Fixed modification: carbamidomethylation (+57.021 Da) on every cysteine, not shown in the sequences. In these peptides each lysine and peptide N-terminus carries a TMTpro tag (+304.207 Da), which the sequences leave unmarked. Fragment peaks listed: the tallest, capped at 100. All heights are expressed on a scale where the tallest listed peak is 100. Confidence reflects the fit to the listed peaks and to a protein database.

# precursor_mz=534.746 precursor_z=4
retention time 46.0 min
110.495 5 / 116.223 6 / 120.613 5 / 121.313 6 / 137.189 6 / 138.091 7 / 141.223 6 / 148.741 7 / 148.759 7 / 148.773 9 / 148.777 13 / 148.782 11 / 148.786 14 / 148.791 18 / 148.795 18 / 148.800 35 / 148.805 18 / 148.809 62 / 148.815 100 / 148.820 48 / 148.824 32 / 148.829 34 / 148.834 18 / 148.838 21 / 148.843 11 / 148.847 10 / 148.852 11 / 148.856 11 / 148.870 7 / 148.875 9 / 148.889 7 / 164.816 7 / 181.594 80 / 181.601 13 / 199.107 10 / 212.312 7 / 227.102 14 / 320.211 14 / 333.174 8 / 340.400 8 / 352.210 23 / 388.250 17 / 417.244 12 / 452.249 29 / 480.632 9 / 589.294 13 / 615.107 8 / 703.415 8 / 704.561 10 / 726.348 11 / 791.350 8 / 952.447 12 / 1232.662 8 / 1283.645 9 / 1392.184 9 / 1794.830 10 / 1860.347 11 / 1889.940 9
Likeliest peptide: M[+15.9949]PS[+79.9663]IPEEPEHGDLER
ID confidence: fairly confident
Chemical formula: C81[13C]7H140N21[15N]2O34PS | Calculated mass: 2134.9567 Da | Observed mass: 2134.955 Da | Order not fixed by the main ion series: P2-E7, P8-E9, G11-D12, L13-R15
Fragment ions: y_3 = 417.244, b_1 = 452.249, y_5 = 589.294, y_6 = 726.348, y_8 = 952.447

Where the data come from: Organism(s): Mus musculus. Recorded for this sample: strain: Collaborative Cross strains (mixed in multiplex); material: heart; treatment: fasted 6 hours; extract: Fe-NTA phosphopeptide enrichment; multiplexed samples: male and female mice of 58 Collaborative Cross strains plus pooled reference. The peptides come from proteins digested with trypsin. Fragmentation by HCD.